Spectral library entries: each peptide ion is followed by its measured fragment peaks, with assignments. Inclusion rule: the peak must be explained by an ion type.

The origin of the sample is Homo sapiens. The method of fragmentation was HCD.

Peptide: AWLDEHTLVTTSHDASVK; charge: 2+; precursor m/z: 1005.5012
147.112, 665 = y1; 258.123, 2155 = b2; 404.248, 6647 = y4;
519.274, 1119 = y5; 656.338, 1155 = y6; 698.367, 1985 = y13 2+;
752.340, 2008 = b6; 794.870, 1172 = b14-H2O 2+; 803.877, 1404 = b14 2+;
839.395, 1514 = b15 2+; 853.378, 4854 = b7; 873.913, 4541 = b16-H2O 2+;
876.939, 1532 = y16 2+; 923.444, 1683 = b17-H2O 2+; 945.460, 9999 = y9;
966.453, 1923 = b8; 996.501, 7009 = parent-H2O 2+; 1044.533, 5660 = y10;
1065.527, 4027 = b9; 1157.615, 5191 = y11; 1258.657, 4779 = y12;
1606.768, 1778 = b14
Match confidence: 0.99

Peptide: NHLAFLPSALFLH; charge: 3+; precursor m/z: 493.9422
110.072, 4238 = imm. H; 120.081, 4502 = imm. F; 156.077, 9999 = y1;
157.082, 645 = y1 13C; 157.097, 1537 = int PS-CO; 157.133, 262 = int LA-CO;
167.082, 738 = int PS-H2O; 185.092, 1225 = int PS; 185.128, 394 = int LA;
224.114, 317 = a2; 233.165, 424 = int FL-CO; 235.082, 1428 = b2-NH3;
238.118, 1317 = int PSA-H2O; 251.150, 1095 = y2-H2O; 252.109, 5019 = b2;
256.129, 1229 = int PSA; 261.159, 471 = int FL; 269.161, 3205 = y2;
272.160, 764 = int SAL; 332.199, 950 = int LAF; 347.180, 547 = b3-H2O;
365.193, 4199 = b3; 369.213, 1056 = int LPSA; 392.721, 3835 = y7 2+;
416.228, 1620 = y3; 419.205, 915 = b4-NH3; 436.230, 6493 = b4;
469.255, 278 = int HLAF; 516.281, 1251 = int PSALF; 529.314, 1299 = y4;
555.304, 1841 = a5; 566.271, 1067 = b5-NH3; 583.298, 8359 = b5;
600.350, 1493 = y5; 629.362, 831 = int PSALFL; 668.389, 643 = a6;
679.356, 470 = b6-NH3; 687.380, 2475 = y6; 696.382, 2959 = b6;
766.423, 768 = y7-H2O; 784.434, 2198 = y7
Match confidence: 0.99

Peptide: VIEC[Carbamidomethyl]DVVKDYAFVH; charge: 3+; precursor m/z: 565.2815
120.081, 3764 = imm. F; 136.076, 2727 = imm. Y; 156.077, 9999 = y1;
185.165, 8949 = a2; 213.160, 2202 = b2; 255.145, 2406 = y2;
350.137, 501 = int DYA; 375.134, 446 = int C[Carbamidomethyl]DV; 387.095, 2268 = int EC[Carbamidomethyl]D-H2O;
402.215, 1045 = y3; 405.108, 708 = int EC[Carbamidomethyl]D; 473.251, 498 = y4;
497.202, 427 = int DYAF; 502.229, 632 = b4; 504.176, 427 = int EC[Carbamidomethyl]DV;
539.293, 447 = y9 2+; 617.260, 541 = b5; 676.827, 1008 = y11 2+;
732.337, 1257 = y12-H2O 2+; 741.338, 3935 = y12 2+; 751.341, 1159 = y6;
797.881, 2054 = y13 2+; 879.430, 1899 = y7; 978.496, 1684 = y8
Match confidence: 0.99

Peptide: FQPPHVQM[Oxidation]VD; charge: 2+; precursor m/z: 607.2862
110.072, 953 = imm. H; 120.081, 9999 = imm. F; 233.113, 599 = y2;
235.119, 336 = int PH; 237.134, 385 = int HV; 248.139, 442 = a2;
259.108, 2632 = b2-NH3; 276.134, 4672 = b2; 332.171, 416 = int PPH;
380.148, 426 = y3; 431.241, 1207 = int PPHV; 437.724, 413 = y8-CH4SO 2+;
469.723, 312 = y8 2+; 559.299, 1050 = int PPHVQ; 680.340, 1005 = y6-CH4SO;
706.334, 2190 = int PPHVQM[Oxidation]; 744.335, 1759 = y6; 834.422, 153 = b7;
841.385, 557 = y7; 874.443, 5546 = y8-CH4SO; 920.426, 393 = y8-H2O;
938.441, 9867 = y8; 981.463, 386 = b8
Match confidence: 0.98

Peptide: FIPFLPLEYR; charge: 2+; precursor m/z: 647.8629
120.082, 5561 = imm. F; 136.076, 376 = imm. Y; 158.093, 136 = y1-NH3;
175.120, 753 = y1; 183.150, 382 = int IP-CO; 211.144, 413 = int IP;
217.134, 7182 = int PF-CO; 233.166, 4377 = a2; 245.129, 9999 = int PF;
261.162, 724 = b2; 338.184, 2741 = y2; 340.188, 506 = int PLE;
358.213, 1649 = b3; 503.254, 117 = int PLEY; 580.311, 182 = y4;
660.339, 307 = y5-NH3; 677.364, 8705 = y5; 772.444, 109 = y6-H2O;
790.448, 2571 = y6; 937.519, 1343 = y7; 1034.573, 1426 = y8
Match confidence: 0.99